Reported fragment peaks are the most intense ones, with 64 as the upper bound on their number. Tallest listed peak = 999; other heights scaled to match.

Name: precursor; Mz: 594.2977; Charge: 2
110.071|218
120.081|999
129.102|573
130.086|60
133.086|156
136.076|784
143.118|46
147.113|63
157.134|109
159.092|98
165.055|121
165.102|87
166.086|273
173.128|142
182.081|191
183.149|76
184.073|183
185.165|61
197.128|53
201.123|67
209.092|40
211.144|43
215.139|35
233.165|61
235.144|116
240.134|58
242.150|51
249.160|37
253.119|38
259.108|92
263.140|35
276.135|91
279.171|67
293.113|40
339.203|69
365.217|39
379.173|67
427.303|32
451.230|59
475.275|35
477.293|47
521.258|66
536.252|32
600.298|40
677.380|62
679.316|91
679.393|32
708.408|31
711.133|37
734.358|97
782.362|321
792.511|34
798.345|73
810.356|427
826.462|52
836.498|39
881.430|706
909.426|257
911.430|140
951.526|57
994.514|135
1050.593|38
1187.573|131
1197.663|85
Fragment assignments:
Imm-F: 120.081
Imm-Y: 136.076
y1: 166.086
y2: 279.171
b6: 679.316
a7: 782.362
b7: 810.356
a8: 881.430
b8: 909.426
Proposed peptide: YQRGSSMVLF [very likely]
PTMs: none
Formula: C53H82N14O15S
Monoisotopic mass: 1186.5805 Da
Precursor mass error: +0.3 ppm
Species: Homo sapiens

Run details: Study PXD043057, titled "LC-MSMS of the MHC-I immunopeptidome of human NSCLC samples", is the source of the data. Organism of origin: Homo sapiens. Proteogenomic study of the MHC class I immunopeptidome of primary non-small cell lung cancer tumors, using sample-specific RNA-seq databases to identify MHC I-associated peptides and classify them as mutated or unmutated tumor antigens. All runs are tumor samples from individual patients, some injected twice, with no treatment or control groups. Recorded for this sample: material: lung tumor tissue; clinical group: non-small cell lung carcinoma; extract: MHC class I immunoprecipitation (W6/32), eluted peptides. The experiment did not involve protease digestion of the sample. MS/MS acquired on orbitrap.